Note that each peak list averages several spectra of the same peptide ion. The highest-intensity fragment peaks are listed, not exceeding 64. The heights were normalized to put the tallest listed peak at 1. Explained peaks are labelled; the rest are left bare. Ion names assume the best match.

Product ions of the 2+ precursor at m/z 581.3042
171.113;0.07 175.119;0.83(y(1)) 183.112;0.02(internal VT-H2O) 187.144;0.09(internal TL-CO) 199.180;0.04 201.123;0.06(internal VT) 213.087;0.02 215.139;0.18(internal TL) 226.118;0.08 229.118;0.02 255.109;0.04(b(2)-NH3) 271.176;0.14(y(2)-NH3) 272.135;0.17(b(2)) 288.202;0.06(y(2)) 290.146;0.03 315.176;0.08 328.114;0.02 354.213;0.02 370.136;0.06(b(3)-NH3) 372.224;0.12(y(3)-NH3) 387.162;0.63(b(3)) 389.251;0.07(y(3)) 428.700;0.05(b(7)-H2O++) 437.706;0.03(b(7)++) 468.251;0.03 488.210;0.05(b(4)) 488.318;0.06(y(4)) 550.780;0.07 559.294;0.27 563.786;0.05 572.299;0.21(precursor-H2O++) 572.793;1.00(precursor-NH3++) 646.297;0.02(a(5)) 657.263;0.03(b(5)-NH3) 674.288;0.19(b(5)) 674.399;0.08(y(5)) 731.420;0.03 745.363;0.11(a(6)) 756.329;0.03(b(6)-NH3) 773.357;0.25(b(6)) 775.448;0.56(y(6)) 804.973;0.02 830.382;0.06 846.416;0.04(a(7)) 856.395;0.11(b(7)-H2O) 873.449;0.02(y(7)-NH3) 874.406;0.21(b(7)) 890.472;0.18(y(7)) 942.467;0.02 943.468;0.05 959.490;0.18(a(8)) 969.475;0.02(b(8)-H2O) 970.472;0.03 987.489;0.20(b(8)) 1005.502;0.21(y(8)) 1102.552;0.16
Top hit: RDDTWVTLR (99%)
Mods: none
Elemental formula: C50H80N16O16
Calculated mass: 1160.5938 Da
Intensity explained: 84%
Cleavages seen: 8 of 8

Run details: The sample was obtained from Escherichia coli. Fragmentation was carried out by HCD.